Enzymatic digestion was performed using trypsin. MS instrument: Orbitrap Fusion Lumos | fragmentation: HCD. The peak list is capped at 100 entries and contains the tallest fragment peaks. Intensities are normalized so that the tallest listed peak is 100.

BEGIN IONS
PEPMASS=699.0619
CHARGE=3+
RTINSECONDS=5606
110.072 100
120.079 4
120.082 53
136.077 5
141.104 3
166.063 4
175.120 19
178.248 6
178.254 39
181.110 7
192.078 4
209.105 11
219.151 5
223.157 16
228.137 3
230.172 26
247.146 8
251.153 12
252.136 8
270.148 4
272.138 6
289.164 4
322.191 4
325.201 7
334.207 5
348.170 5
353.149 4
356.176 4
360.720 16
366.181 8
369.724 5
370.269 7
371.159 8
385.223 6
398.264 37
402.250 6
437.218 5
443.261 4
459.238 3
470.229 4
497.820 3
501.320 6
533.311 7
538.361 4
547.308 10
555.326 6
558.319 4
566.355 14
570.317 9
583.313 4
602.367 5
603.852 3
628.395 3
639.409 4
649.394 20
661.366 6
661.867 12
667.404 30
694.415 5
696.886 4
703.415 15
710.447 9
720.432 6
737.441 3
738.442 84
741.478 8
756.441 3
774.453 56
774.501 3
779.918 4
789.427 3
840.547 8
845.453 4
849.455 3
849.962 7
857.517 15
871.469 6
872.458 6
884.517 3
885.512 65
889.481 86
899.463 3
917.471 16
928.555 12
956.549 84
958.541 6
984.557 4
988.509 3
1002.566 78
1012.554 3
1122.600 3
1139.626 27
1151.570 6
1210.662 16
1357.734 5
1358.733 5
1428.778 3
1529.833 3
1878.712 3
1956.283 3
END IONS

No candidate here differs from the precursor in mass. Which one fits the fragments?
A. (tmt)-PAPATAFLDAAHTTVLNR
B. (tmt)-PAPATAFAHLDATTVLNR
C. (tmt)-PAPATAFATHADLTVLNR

It's B: (tmt)-PAPATAFAHLDATTVLNR.

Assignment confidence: 0.99
Peak annotations:
175.12,y1
289.16,y2
402.25,y3
501.32,y4
602.37,y5
703.42,y6
774.45,y7
889.48,y8
1002.57,y9
1139.63,y10
570.32,y10²⁺
1210.66,y11
1357.73,y12
1428.78,y13
1529.83,y14
849.46,y16²⁺
398.26,b2
566.36,b4
667.40,b5
738.44,b6
885.51,b7
956.55,b8
547.31,b9²⁺
603.85,b10²⁺
661.37,b11²⁺
696.89,b12²⁺
272.14,y2-NH3
385.22,y3-NH3
756.44,y7-H2O
871.47,y8-H2O
872.46,y8-NH3
984.56,y9-H2O
1122.60,y10-NH3
649.39,b5-H2O
720.43,b6-H2O
370.27,a2
538.36,a4
639.41,a5
710.45,a6
857.52,a7
928.56,a8
181.11,int(AH-CO)
209.11,int(AH)
223.16,int(HL-CO)
228.14,int(LN)
251.15,int(HL)
252.14,int(PAT-H2O)
270.15,int(PAT)
322.19,int(AHL)
356.18,int(FAH)
366.18,int(HLD)
437.22,int(AHLD)
110.07,Imm-H
120.08,Imm-F
230.17,cleaved tag
849.96,y16²⁺ M+1
1358.73,y12 M+1